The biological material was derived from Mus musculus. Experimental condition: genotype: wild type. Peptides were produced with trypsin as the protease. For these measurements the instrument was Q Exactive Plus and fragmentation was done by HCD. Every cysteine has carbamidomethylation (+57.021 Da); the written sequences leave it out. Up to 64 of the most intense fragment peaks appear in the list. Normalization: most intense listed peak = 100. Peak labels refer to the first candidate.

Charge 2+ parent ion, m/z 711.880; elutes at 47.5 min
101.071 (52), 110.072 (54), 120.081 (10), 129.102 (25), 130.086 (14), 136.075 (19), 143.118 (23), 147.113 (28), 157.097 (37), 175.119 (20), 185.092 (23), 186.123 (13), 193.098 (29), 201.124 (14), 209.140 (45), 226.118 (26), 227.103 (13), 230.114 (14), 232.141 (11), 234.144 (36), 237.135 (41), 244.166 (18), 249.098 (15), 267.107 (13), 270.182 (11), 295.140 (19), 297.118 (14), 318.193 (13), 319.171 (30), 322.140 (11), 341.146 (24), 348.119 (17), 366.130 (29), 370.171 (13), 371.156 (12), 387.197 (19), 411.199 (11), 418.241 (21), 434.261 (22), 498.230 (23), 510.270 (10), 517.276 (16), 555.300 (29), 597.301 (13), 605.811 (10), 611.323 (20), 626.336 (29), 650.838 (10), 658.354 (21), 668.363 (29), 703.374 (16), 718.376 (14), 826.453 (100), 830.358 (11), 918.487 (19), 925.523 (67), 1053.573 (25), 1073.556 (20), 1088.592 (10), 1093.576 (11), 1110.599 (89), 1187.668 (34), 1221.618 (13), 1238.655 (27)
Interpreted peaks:
m/z 101.071: imm. Q
m/z 110.072: imm. H
m/z 157.097: a(2)
m/z 175.119: y(1)
m/z 185.092: b(2)
m/z 201.124: int LS
m/z 209.140: int HV-CO
m/z 226.118: int PQ
m/z 232.141: y(2)
m/z 237.135: int HV
m/z 295.140: b(3)-H2O
m/z 319.171: y(3)
m/z 370.171: b(4)
m/z 411.199: int PQGQ
m/z 418.241: y(4)
m/z 498.230: b(5)
m/z 510.270: int PQGQV
m/z 555.300: y(5)
m/z 597.301: b(6)
m/z 611.323: y(12)-NH3++
m/z 626.336: y(6)
m/z 668.363: y(13)++
m/z 826.453: y(8)
m/z 925.523: y(9)
m/z 1053.573: y(10)
m/z 1093.576: y(11)-NH3
m/z 1110.599: y(11)
m/z 1238.655: y(12)
Putative IDs:
  SPQGQVLSAHVSGR	firm
Monoisotopic mass: 1421.7375 Da
Intensity explained: 58%
Bonds covered: 12 of 13
From protein: AP-2 complex subunit mu (Ap2m1, P84091)
Termini: one end was not made by the enzyme